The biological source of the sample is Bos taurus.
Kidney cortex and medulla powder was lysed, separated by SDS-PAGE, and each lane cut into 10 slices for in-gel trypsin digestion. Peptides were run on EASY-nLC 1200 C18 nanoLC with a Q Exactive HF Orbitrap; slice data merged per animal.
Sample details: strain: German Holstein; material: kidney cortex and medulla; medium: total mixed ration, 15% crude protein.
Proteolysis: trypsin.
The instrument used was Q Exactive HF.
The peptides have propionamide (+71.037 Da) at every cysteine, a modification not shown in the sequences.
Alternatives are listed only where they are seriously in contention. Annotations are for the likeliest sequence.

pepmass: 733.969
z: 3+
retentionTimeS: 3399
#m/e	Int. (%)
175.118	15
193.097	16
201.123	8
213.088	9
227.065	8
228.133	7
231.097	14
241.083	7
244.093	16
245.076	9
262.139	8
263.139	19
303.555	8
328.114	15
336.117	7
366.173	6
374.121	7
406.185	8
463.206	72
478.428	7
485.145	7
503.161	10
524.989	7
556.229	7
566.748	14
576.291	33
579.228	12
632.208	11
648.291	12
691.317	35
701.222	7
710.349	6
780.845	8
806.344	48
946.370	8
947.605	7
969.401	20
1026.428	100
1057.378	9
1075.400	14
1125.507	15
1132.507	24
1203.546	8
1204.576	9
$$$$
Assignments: 175.118: y1; 201.123: internal SL; 227.065: b2-18; 228.133: internal LN; 244.093: internal NE; 245.076: b2; 336.117: internal GYD; 374.121: b3; 406.185: y3; 463.206: y4; 485.145: b4-18; 503.161: b4; 576.291: y5; 632.208: b5; 691.317: y6; 701.222: b6-18; 806.344: y7; 946.370: b8; 969.401: y8; 1026.428: y9; 1075.400: b9; 1125.507: y10
Proposed sequence: EDEEESLNEVGYDDIGGCR (99%)
Modified residues: only the fixed ones
Molecular formula: C88H134N24O40S
Theoretical neutral mass: 2198.8910 Da
Cleavages seen: 14 of 18
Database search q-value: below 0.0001
Species: Bos taurus